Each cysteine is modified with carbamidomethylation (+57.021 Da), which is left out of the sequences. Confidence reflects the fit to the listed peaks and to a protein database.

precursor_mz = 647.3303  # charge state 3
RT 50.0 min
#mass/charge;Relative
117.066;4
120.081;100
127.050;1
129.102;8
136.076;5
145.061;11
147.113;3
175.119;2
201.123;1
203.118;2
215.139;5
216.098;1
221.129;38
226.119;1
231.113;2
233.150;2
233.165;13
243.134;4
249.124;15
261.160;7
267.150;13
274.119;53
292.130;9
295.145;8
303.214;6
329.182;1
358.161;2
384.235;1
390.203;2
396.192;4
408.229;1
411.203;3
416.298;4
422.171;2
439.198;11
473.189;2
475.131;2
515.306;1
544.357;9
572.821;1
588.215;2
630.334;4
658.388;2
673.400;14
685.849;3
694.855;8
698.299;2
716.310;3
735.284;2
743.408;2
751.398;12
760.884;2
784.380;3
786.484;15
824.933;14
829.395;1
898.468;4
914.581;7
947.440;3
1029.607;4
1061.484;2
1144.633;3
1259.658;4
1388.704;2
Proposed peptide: (carb)-TFFLEDDDKLEQIRK (near certain, 99%)
PTMs: carbamylation on the N-terminus; Chemical formula: C86H134N22O29; Calculated mass: 1938.9687 Da; Intensity explained: 79%; Protein match: Tryptophan--tRNA ligase, cytoplasmic (WARS1, P23381)
Peaks accounted for:
| m/z | ion |
|---|---|
| 117.066 | a1 |
| 120.081 | F immonium |
| 129.102 | y1-H2O |
| 145.061 | b1 |
| 147.113 | y1 |
| 215.139 | internal-LE-CO |
| 233.165 | internal-FL-CO |
| 243.134 | internal-LE |
| 261.160 | internal-FL |
| 267.150 | internal-FF-CO |
| 274.119 | b2-H2O |
| 292.130 | b2 |
| 295.145 | internal-FF |
| 303.214 | y2 |
| 358.161 | internal-LED |
| 390.203 | internal-FLE |
| 408.229 | internal-FFL |
| 411.203 | a3 |
| 416.298 | y3 |
| 439.198 | b3 |
| 473.189 | internal-LEDD |
| 475.131 | internal-EDDD |
| 515.306 | y8²⁺ |
| 544.357 | y4 |
| 572.821 | y9²⁺ |
| 630.334 | y10²⁺ |
| 673.400 | y5 |
| 685.849 | y11-H2O²⁺ |
| 694.855 | y11²⁺ |
| 751.398 | y12²⁺ |
| 786.484 | y6 |
| 824.933 | y13²⁺ |
| 898.468 | y14²⁺ |
| 914.581 | y7 |
| 1029.607 | y8 |
| 1144.633 | y9 |
| 1259.658 | y10 |
| 1388.704 | y11 |

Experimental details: Organism(s): Homo sapiens. The sample: clinical group: histologically normal; time: adult; material: monocytes; extract: basic reversed-phase peptide fractionation; method: basic reversed-phase fractionation, LTQ Orbitrap Velos; fraction: 05. Fragmentation method: HCD.